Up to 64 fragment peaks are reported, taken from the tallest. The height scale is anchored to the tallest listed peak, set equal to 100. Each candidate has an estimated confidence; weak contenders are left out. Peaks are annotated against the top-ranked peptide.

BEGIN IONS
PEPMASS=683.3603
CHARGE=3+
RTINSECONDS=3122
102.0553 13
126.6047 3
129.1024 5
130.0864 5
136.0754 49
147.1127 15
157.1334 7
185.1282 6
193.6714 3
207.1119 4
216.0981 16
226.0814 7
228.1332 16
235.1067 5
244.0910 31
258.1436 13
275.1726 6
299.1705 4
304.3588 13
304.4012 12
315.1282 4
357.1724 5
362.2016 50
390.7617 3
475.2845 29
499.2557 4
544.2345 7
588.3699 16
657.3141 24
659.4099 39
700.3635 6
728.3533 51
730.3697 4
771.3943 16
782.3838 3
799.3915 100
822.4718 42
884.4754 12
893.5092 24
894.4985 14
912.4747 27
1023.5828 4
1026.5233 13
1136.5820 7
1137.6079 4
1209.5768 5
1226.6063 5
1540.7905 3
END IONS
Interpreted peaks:
147.1127 → y1
275.1726 → y2
362.2016 → y3
475.2845 → y4
588.3699 → y5
659.4099 → y6
822.4718 → y7
893.5092 → y8
1136.5820 → y10
544.2345 → b4
657.3141 → b5
728.3533 → b6
799.3915 → b7
912.4747 → b8
1026.5233 → b9
1226.6063 → b11
129.1024 → y1-H2O
130.0864 → y1-NH3
258.1436 → y2-NH3
1209.5768 → b11-NH3
700.3635 → a6
771.3943 → a7
884.4754 → a8
157.1334 → LA-CO internal
185.1282 → LA internal
207.1119 → AY-CO internal
216.0981 → SQ internal
226.0814 → NE-H2O internal
228.1332 → LN internal
235.1067 → AY internal
244.0910 → NE internal
299.1705 → ALN internal
315.1282 → NEA internal
102.0553 → immonium E
136.0754 → immonium Y
Peptide candidates:
* REEELAALNEAYAILSQK [99%]
Modified residues: none
Calculated monoisotopic mass: 2047.0586 Da
Precursor mass error: +0.2 ppm
Matched intensity: 90%
Protein match: Uncharacterized protein (PCOR1329_LOCUS10632, A0ABN9QC43)
Location: 150-167

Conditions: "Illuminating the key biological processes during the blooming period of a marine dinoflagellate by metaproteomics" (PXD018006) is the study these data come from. Taxon: Prorocentrum donghaiense. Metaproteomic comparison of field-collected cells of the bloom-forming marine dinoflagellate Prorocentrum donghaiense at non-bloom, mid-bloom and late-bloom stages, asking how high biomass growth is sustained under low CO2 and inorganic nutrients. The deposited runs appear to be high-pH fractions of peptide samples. Sample conditions: material: cells (field phytoplankton); setting: coastal sea, dinoflagellate bloom area; extract: tryptic peptides, high-pH reversed-phase fraction. Protease: trypsin. Instrument: Q Exactive HF (fragmentation by HCD).